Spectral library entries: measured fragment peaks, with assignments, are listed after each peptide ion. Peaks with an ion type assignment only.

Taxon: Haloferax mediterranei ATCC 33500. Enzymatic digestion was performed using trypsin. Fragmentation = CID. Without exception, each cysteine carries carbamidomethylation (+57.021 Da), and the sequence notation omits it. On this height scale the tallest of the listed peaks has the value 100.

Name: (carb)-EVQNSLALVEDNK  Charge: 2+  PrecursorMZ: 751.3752
72.080 44 immonium V
84.043 18 immonium E-H2O
86.096 29 immonium L/I
101.070 26 immonium Q
129.102 36 y1-H2O
145.062 80 a1
173.054 100 b1
201.121 30 int. SL
243.109 25 int. QN
261.155 15 y2
272.121 48 b2
330.139 16 int. QNS
376.184 22 y3
505.216 41 y4
583.235 38 b5-H2O
601.251 49 b5
604.284 21 y5
615.809 57 y11++
656.849 54 y12-NH3++
665.337 38 y12++
696.327 39 b6-H2O
697.315 23 b6-NH3
717.365 73 y6
742.879 17 precursor-NH3++
785.367 48 b7
788.407 42 y7
880.434 20 b8-H2O
901.501 18 y8
1102.575 18 y10
1230.623 17 y11
Confidence: strong

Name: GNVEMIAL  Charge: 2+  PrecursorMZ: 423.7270
72.080 14 immonium V
86.096 91 immonium L/I
132.102 100 y1
172.070 16 b2
203.139 43 y2
245.133 15 int. MI
254.109 6 b3-NH3
271.138 21 b3
316.220 12 y3
514.201 21 b5-NH3
531.227 21 b5
627.284 12 b6-NH3
644.309 17 b6
698.312 18 b7-NH3
715.338 6 b7
Confidence: strong